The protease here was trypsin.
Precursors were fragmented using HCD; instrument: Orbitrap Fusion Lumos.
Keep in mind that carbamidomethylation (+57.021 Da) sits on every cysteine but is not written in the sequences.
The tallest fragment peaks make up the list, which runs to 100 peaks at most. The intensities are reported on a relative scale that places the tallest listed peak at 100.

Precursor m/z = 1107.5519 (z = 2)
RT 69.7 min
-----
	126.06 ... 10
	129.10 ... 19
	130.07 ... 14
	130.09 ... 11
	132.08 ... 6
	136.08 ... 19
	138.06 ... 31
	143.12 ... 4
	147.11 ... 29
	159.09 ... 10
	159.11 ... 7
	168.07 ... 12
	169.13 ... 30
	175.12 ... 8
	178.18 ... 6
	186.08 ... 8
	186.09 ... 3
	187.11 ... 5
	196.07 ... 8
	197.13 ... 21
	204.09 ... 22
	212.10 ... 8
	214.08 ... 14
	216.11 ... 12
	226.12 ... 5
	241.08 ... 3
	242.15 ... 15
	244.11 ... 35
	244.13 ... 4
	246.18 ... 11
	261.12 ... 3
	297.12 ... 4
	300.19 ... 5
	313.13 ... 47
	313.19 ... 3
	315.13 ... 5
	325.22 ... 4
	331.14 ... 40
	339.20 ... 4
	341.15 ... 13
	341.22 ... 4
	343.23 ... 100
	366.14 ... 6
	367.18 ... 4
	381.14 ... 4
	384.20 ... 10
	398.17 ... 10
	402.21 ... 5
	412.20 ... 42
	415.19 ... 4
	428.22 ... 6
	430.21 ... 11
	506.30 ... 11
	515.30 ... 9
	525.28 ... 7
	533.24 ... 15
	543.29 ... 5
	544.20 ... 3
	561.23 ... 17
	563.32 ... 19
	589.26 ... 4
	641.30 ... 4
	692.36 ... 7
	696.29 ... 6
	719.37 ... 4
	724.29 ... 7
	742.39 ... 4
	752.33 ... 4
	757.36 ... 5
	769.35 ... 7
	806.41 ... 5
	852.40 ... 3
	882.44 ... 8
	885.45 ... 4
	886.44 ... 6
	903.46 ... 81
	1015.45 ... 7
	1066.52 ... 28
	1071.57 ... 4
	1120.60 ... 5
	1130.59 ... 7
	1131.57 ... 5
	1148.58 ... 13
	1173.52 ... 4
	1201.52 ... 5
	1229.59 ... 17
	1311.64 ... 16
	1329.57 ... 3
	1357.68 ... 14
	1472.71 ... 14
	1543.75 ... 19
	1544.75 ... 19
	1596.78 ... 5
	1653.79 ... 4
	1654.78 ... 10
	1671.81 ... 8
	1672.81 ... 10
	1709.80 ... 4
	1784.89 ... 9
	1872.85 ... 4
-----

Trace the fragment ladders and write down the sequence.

For the precursor at m/z 1107.5519 in charge state 2+, the neutral mass is 2213.089 Da.

For the y series, read from the C-terminus and start from water plus a proton (19.018):
y1 147.11: +128.09 = K
y2 246.18: +99.07 = V
y3 343.23: +97.05 = P
y4 506.30: +163.07 = Y
y5 563.32: +57.02 = G
y6 692.36: +129.04 = E
y7 806.41: +114.05 = N
y8 903.46: +97.05 = P
y9 1066.52: +163.06 = Y
y10 1229.59: +163.07 = Y
y11 1357.68: +128.09 = K
y12 1472.71: +115.03 = D
y13 1543.75: +71.04 = A
y14 1671.81: +128.06 = Q
y15 1784.89: +113.08 = L/I
Final y -> MH+: 429.21 = a gap, left open

Stepping through the b ions from the N-terminus, beginning from a proton (1.007):
b2 244.11: +243.10 = a mass that would fit D + K, or D + Q, or E + N, or G + W
b3 331.14: +87.03 = S
b4 430.21: +99.07 = V
b5 543.29: +113.08 = L/I
b7 742.39: +199.10 = a mass that would fit A + Q
b 1148.58: +406.19 = a gap, left open
b 1311.64: +163.06 = Y

Result: {243.10}SVLQADKYYPNEGYPVK, incomplete where a mass is shown. Any L could be I.

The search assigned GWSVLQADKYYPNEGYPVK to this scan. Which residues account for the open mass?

243.10 Da is GW, whose residues add up to 243.101.
The whole peptide comes to 2213.079 Da, against 2213.089 measured.

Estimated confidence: very strong, 99%
What each peak is:
| m/z | ion |
|---|---|
| 343.23 | y3 |
| 903.46 | y8 |
| 313.13 | b3-H2O |
| 412.20 | b4-H2O |
| 331.14 | b3 |
| 244.11 | b2 |
| 169.13 | int PV-CO |
| 147.11 | y1 |
| 1066.52 | y9 |
| 197.13 | int PV |
| 1544.75 | y13 M+1 |
| 136.08 | immonium Y |
| 563.32 | y5 |
| 1543.75 | y13 |
| 129.10 | y1-H2O |
| 561.23 | int PNEGY |
| 1229.59 | y10 |
| 1311.64 | b11 |
| 242.15 | int LQ |
| 1357.68 | y11 |
| 1472.71 | y12 |
| 1148.58 | b10 |
| 341.15 | int PNE |
| 216.11 | a2 |
| 246.18 | y2 |
| 430.21 | b4 |
| 506.30 | y4 |
| 130.09 | y1-NH3 |
| 398.17 | int PNEG |
| 1672.81 | y14 M+1 |
| 1654.78 | y14-NH3 |
| 159.09 | immonium W |
| 515.30 | a5 |
| 1784.89 | y15 |
| 1671.81 | y14 |
| 212.10 | int PN |
| 692.36 | y6 |
| 159.11 | int SV-CO |
| 525.28 | b5-H2O |
| 428.22 | int LQAD |
| 886.44 | y8-NH3 |
| 187.11 | int SV |
| 402.21 | a4 |
| 543.29 | b5 |
| 806.41 | y7 |
| 315.13 | int QAD |
| 300.19 | int SVL |
| 325.22 | y3-H2O |
| 742.39 | b7 |
| 1653.79 | y14-H2O |
| 885.45 | y8-H2O |
| 244.13 | int DK |
| 341.22 | int VLQ |
| 261.12 | int YP |
| 313.19 | int LQA |